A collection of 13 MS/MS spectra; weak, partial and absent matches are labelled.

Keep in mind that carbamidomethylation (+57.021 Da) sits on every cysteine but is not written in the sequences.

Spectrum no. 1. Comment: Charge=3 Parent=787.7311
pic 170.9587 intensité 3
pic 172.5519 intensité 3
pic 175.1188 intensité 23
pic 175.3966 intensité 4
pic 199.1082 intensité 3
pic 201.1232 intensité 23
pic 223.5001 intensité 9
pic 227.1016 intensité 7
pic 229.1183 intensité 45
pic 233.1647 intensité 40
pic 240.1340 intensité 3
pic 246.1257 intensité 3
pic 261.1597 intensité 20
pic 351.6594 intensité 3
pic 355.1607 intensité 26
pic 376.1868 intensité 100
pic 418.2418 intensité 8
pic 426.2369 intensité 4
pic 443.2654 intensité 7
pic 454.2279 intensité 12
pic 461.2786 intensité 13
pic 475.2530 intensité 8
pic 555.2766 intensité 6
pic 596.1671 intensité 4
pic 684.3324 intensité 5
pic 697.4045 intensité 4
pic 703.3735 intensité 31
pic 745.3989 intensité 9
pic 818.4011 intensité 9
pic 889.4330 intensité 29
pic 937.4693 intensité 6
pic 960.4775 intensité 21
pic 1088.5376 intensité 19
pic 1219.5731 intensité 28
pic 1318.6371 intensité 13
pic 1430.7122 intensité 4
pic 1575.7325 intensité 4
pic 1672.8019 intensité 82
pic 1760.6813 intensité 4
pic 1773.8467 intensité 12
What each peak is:
  175.1188 y1
  199.1082 internal TP
  201.1232 a2
  227.1016 internal PE
  229.1183 b2
  233.1647 internal FI-CO
  261.1597 internal FI
  355.1607 internal PEQ
  376.1868 b3
  418.2418 y3
  454.2279 internal PEQV
  461.2786 internal FIVT
  475.2530 internal DFIV
  703.3735 y6
  818.4011 y7
  889.4330 y8
  960.4775 y9
  1088.5376 y10
  1219.5731 y11
  1318.6371 y12
  1575.7325 y14
  1672.8019 y15
  1773.8467 y16
ID: LDFIVTPEQVMQAADGIDKDR
How sure: 98%
Other possibilities: none in contention
Monoisotopic mass: 2360.1682 Da; Precursor mass error: +1.4 ppm; Measured neutral mass: 2360.171 Da

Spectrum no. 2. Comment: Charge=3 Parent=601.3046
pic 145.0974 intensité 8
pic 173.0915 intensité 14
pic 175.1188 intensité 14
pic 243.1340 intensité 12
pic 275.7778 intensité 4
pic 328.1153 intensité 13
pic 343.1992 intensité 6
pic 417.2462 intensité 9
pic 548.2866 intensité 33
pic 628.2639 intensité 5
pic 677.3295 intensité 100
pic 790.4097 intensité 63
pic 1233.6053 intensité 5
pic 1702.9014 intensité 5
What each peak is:
  145.0974 a2
  173.0915 b2
  175.1188 y1
  243.1340 internal IE
  328.1153 internal PDD
  343.1992 b4
  417.2462 y3
  548.2866 y4
  677.3295 y5
  790.4097 y6
ID: TAIGVGSPDDVIEMLER
How sure: 90%
Other possibilities: none in contention
Monoisotopic mass: 1800.8928 Da; Precursor mass error: -0.4 ppm; Measured neutral mass: 1800.892 Da

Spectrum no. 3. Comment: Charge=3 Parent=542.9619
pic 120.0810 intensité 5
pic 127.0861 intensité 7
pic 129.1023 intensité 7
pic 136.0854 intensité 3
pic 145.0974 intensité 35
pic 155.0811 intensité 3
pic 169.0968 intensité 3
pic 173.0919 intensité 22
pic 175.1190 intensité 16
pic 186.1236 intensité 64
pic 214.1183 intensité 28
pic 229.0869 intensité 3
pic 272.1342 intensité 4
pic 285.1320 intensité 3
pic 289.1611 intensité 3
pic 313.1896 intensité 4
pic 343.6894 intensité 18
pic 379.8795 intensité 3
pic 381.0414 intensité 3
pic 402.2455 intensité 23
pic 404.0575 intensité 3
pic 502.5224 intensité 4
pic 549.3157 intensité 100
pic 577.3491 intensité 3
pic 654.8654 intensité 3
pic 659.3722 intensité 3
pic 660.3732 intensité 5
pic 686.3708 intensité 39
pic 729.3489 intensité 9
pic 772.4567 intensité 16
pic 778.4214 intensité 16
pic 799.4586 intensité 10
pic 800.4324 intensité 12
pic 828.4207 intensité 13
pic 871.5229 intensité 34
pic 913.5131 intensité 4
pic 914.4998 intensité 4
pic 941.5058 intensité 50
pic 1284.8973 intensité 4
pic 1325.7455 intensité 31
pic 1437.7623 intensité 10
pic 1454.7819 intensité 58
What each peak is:
  120.0810 F immonium
  145.0974 a2
  155.0811 b2-H2O
  173.0919 b2
  175.1190 y1
  272.1342 y2-NH3
  285.1320 internal HF
  289.1611 y2
  343.6894 y5^2
  402.2455 y3
  549.3157 y4
  577.3491 y9^2
  654.8654 y11-NH3^2
  686.3708 y5
  729.3489 b7
  778.4214 y13^2
  799.4586 y6
  828.4207 b8
  913.5131 a9
  941.5058 b9
  1325.7455 y11
  1437.7623 y12-NH3
  1454.7819 y12
ID: ATEGDRVVLHFINR
How sure: 99%
Other possibilities: none in contention
Monoisotopic mass: 1625.8638 Da; Precursor mass error: +0.1 ppm; Measured neutral mass: 1625.864 Da

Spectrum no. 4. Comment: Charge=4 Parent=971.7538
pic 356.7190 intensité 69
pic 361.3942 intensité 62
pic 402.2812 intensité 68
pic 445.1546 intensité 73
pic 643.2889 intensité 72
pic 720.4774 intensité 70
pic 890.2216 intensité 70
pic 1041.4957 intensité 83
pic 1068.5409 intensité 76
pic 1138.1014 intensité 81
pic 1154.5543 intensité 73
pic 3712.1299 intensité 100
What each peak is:
  402.2812 y3
  1041.4957 b10
ID: HGVVM[Oxidation]DVTSVEQAQIAEEAGAVAVMVLDKLPYDVRK
How sure: 35%
Other possibilities: HGVVMDVTSVEQAQIAEEAGAVAVM[Oxidation]VLDKLPYDVRK, probability 25%
Same sequence; the site is what is uncertain.
Measured neutral mass: 3882.986 Da

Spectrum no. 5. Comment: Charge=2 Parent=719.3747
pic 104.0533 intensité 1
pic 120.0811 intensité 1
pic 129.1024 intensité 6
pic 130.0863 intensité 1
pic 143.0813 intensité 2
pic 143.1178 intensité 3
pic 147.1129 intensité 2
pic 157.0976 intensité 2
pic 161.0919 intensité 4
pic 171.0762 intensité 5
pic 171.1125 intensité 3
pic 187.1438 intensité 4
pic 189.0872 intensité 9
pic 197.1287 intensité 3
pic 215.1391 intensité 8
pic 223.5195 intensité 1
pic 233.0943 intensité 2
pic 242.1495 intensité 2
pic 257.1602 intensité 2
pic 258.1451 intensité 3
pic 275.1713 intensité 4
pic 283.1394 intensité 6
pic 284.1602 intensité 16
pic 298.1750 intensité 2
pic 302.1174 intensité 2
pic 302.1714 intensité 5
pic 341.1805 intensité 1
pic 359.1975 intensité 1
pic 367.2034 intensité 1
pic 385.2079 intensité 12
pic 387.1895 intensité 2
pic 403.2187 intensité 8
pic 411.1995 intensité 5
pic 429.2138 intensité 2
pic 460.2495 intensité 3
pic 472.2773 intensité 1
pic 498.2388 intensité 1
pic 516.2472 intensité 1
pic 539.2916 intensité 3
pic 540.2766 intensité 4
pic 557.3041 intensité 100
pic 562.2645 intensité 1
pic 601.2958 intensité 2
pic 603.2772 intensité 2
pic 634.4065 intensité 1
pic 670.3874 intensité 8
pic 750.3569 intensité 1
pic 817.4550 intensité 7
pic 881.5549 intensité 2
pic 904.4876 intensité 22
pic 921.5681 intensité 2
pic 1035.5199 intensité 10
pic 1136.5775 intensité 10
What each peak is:
  104.0533 M immonium
  120.0811 F immonium
  129.1024 y1-H2O
  130.0863 y1-NH3
  147.1129 y1
  161.0919 a2
  171.0762 b2-H2O
  187.1438 internal TL-CO
  189.0872 b2
  197.1287 internal TL-H2O
  215.1391 internal TL
  233.0943 internal TM
  257.1602 y2-H2O
  258.1451 y2-NH3
  275.1713 y2
  283.1394 internal PGQ
  284.1602 b3-H2O
  302.1714 b3
  385.2079 b4-H2O
  403.2187 b4
  411.1995 internal PGQQ
  460.2495 y4
  516.2472 b5-H2O
  540.2766 y5-NH3
  557.3041 y5
  603.2772 b6-H2O
  670.3874 y6
  817.4550 y7
  904.4876 y8
  1035.5199 b10
  1136.5775 y10
ID: STLTMSFIPGQQK
How sure: 99%
Other possibilities: none in contention
Monoisotopic mass: 1436.7334 Da; Precursor mass error: +1.0 ppm; Measured neutral mass: 1436.735 Da

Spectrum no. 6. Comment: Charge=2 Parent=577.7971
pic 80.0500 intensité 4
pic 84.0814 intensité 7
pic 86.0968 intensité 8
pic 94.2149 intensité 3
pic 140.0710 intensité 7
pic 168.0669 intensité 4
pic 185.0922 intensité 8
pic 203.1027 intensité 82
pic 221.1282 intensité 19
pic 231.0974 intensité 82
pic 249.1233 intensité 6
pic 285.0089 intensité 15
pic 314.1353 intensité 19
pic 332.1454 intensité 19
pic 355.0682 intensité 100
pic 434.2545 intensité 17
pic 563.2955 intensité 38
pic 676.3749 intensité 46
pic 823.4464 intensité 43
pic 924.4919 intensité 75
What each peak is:
  84.0814 K-NH3 immonium
  86.0968 L/I immonium
  203.1027 a2
  221.1282 internal TF-CO
  231.0974 b2
  249.1233 internal TF
  314.1353 b3-H2O
  332.1454 b3
  434.2545 y3
  563.2955 y4
  676.3749 y5
  823.4464 y6
  924.4919 y7
ID: TETFIEMRK
How sure: 99%
Other possibilities: none in contention
Monoisotopic mass: 1153.5801 Da; Precursor mass error: -0.4 ppm; Measured neutral mass: 1153.580 Da

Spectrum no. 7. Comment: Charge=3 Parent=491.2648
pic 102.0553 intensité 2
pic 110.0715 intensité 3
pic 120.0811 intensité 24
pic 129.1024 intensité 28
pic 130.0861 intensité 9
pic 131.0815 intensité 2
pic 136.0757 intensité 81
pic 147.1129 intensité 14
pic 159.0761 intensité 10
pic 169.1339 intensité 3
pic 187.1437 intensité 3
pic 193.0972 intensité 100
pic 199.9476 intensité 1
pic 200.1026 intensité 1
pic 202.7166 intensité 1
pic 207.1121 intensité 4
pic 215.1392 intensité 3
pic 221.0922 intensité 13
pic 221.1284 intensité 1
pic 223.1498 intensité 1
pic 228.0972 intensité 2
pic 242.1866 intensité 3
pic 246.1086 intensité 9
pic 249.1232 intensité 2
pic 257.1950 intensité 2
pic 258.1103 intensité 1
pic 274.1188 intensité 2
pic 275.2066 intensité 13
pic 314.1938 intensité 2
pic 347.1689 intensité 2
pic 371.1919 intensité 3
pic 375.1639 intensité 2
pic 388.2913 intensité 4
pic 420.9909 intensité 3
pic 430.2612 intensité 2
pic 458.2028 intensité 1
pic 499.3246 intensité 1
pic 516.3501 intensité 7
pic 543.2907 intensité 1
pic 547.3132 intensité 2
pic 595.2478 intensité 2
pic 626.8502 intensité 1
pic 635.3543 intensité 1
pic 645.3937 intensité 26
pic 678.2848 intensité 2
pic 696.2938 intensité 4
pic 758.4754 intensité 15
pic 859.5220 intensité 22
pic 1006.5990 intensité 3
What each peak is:
  102.0553 E immonium
  120.0811 F immonium
  129.1024 y1-H2O
  130.0861 y1-NH3
  131.0815 internal TG-CO
  136.0757 Y immonium
  147.1129 y1
  159.0761 internal TG
  187.1437 internal TI-CO
  193.0972 a2
  215.1392 internal TI
  221.0922 b2
  221.1284 internal FT-CO
  228.0972 internal TGS-H2O
  242.1866 internal IK
  246.1086 internal TGS
  249.1232 internal FT
  257.1950 y2-H2O
  258.1103 internal EQ
  275.2066 y2
  314.1938 y5-H2O^2
  371.1919 internal IEQ
  388.2913 y3
  430.2612 y7^2
  499.3246 y4-NH3
  516.3501 y4
  547.3132 y9^2
  595.2478 b6-H2O
  645.3937 y5
  696.2938 b7-H2O
  758.4754 y6
  859.5220 y7
  1006.5990 y8
ID: GYTGSFTIEQIKK
How sure: 99%
Other possibilities: none in contention
Monoisotopic mass: 1470.7718 Da; Precursor mass error: +0.5 ppm; Measured neutral mass: 1470.773 Da

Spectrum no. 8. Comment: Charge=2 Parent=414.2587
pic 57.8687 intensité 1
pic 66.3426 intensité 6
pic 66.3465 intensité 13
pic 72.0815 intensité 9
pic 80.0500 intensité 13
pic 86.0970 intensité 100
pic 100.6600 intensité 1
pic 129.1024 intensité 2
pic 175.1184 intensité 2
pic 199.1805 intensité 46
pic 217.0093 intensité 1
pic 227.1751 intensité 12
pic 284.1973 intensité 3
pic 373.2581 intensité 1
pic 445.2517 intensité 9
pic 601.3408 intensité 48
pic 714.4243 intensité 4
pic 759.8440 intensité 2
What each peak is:
  72.0815 V immonium
  86.0970 L/I immonium
  175.1184 y1
  199.1805 a2
  227.1751 b2
  284.1973 b3
  445.2517 y4
  601.3408 y6
  714.4243 y7
ID: ILGVGVNR
How sure: 99%
Other possibilities: none in contention
Monoisotopic mass: 826.5025 Da; Precursor mass error: +0.4 ppm; Measured neutral mass: 826.503 Da

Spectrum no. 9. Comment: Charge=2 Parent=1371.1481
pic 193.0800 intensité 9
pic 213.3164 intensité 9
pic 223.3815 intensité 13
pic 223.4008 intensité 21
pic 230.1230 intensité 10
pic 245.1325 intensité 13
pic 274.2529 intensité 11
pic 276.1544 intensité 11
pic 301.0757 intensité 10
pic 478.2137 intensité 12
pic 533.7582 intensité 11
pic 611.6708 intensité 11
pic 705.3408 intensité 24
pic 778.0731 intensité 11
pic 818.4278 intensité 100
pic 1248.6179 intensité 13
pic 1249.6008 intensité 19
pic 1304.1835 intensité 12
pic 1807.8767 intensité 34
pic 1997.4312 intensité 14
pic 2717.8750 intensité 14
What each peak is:
  245.1325 b2
  276.1544 y2
  478.2137 y4
  705.3408 y6
  818.4278 y7
  1248.6179 y11
ID: MIVDSEFLSQDEVAEMVLNLSDEK
How sure: 90%
Other possibilities: none in contention
Monoisotopic mass: 2740.2823 Da; Precursor mass error: -0.2 ppm; Measured neutral mass: 2740.282 Da

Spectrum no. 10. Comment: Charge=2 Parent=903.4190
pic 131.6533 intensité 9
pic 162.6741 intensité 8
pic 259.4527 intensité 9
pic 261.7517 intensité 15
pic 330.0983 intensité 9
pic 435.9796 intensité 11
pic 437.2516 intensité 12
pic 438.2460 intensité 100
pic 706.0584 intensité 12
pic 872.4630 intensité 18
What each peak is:
  438.2460 y4
  872.4630 y8
ID: LANNCDM[Oxidation]VFTSVPHGK
How sure: 60%
Other possibilities: none in contention
Measured neutral mass: 1804.823 Da

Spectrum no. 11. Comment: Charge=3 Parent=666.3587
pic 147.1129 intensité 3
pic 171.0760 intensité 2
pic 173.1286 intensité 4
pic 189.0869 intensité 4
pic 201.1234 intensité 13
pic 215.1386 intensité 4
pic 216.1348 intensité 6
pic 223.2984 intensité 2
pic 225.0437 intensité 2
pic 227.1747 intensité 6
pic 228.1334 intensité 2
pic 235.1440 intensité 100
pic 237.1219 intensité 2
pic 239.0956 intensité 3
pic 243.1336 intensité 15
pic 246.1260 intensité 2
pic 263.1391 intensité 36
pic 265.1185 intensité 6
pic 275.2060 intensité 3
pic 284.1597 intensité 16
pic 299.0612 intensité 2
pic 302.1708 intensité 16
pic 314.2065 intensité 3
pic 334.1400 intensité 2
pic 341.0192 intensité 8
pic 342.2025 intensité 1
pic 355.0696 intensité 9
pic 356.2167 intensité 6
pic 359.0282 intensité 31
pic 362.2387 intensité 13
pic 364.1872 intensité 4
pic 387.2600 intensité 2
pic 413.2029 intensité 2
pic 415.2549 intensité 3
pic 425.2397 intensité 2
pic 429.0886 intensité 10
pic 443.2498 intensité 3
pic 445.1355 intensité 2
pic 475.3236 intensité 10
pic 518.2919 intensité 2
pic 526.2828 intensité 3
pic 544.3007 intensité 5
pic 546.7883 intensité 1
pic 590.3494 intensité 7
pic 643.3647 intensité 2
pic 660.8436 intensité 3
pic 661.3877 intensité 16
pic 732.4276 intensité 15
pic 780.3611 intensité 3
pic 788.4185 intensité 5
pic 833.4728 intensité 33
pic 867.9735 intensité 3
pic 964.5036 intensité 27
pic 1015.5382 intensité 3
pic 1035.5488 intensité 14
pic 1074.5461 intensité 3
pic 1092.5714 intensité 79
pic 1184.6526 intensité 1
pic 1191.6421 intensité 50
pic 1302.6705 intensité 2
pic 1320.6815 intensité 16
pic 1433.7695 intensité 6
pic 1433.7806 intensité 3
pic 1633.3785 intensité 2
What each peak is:
  147.1129 y1
  171.0760 internal TS-H2O
  173.1286 internal SL-CO
  189.0869 internal TS
  201.1234 internal SL
  215.1386 internal LE-CO
  216.1348 internal SK
  227.1747 internal LL
  228.1334 internal VGA
  235.1440 a2
  237.1219 internal YT-CO
  243.1336 internal LE
  263.1391 b2
  265.1185 internal YT
  275.2060 y2
  284.1597 internal TSL-H2O
  302.1708 internal TSL
  314.2065 internal SLL
  342.2025 internal LEV
  356.2167 internal LLE
  362.2387 y3
  364.1872 b3
  415.2549 internal TSLL
  443.2498 internal SLLE
  475.3236 y4
  546.7883 y11^2
  590.3494 y5
  660.8436 y13^2
  661.3877 y6
  732.4276 y7
  788.4185 b7-H2O
  833.4728 y8
  867.9735 y17^2
  964.5036 y9
  1015.5382 b10-H2O
  1035.5488 y10
  1092.5714 y11
  1191.6421 y12
  1302.6705 y13-H2O
  1320.6815 y13
  1433.7695 y14
ID: VYTSLLEVGAMTAADISKK
How sure: 99%
Other possibilities: none in contention
Monoisotopic mass: 1996.0551 Da; Precursor mass error: -0.4 ppm; Measured neutral mass: 1996.054 Da

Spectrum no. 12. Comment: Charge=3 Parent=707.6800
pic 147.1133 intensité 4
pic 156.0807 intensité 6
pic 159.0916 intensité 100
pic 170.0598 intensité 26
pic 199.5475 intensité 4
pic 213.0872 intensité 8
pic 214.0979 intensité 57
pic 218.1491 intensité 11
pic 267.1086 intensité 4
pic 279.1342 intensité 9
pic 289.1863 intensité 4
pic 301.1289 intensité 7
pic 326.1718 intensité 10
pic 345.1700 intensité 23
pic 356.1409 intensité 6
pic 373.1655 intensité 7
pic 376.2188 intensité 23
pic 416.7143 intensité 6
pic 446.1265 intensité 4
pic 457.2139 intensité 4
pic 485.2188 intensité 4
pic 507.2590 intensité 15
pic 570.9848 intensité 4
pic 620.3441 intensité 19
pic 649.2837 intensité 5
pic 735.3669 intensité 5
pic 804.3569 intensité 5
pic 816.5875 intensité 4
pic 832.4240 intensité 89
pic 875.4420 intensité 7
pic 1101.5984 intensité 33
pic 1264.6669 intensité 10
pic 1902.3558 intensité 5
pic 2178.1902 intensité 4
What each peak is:
  147.1133 y1
  159.0916 W immonium
  213.0872 internal PD
  218.1491 y2
  267.1086 internal EH
  289.1863 y3
  301.1289 internal HY
  326.1718 internal LPD
  345.1700 a2
  373.1655 b2
  376.2188 y4
  416.7143 y8^2
  457.2139 internal PDIM
  507.2590 y5
  620.3441 y6
  735.3669 y7
  832.4240 y8
  1101.5984 y11
  1264.6669 y12
ID: WWAFEHYGVLPDIMSAAK
How sure: 99%
Other possibilities: none in contention
Monoisotopic mass: 2120.0190 Da; Precursor mass error: -0.4 ppm; Measured neutral mass: 2120.018 Da

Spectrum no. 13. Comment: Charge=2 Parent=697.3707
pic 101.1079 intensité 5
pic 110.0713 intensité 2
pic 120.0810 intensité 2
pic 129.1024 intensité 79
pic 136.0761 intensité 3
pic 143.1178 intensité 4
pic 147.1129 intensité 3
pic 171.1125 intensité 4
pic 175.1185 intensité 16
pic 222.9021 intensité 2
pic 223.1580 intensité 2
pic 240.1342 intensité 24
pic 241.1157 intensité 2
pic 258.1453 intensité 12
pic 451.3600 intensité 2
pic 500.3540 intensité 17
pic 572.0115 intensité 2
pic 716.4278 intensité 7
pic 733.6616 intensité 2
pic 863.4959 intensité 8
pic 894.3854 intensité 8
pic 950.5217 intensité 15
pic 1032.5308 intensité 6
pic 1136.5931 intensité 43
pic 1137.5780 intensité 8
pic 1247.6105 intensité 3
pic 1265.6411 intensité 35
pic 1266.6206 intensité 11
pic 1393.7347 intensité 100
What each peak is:
  101.1079 a1
  120.0810 F immonium
  175.1185 y1
  240.1342 b2-H2O
  241.1157 b2-NH3
  258.1453 b2
  500.3540 y4
  716.4278 y6
  863.4959 y7
  894.3854 b8
  950.5217 y8
  1136.5931 y10
  1265.6411 y11
  1393.7347 precursor
ID: KEGESFTDVILR
How sure: 99%
Other possibilities: none in contention
Monoisotopic mass: 1392.7249 Da; Precursor mass error: +1.4 ppm; Measured neutral mass: 1392.727 Da

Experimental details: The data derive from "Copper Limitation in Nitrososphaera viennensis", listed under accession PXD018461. Organism: Nitrososphaera viennensis EN76. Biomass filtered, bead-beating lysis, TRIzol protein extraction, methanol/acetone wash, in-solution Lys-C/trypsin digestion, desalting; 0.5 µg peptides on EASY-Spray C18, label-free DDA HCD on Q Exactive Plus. The enzyme used for digestion was trypsin. Instrument: Q Exactive Plus. Where isotope peaks gave a fragment's charge, it was converted to its singly charged m/z.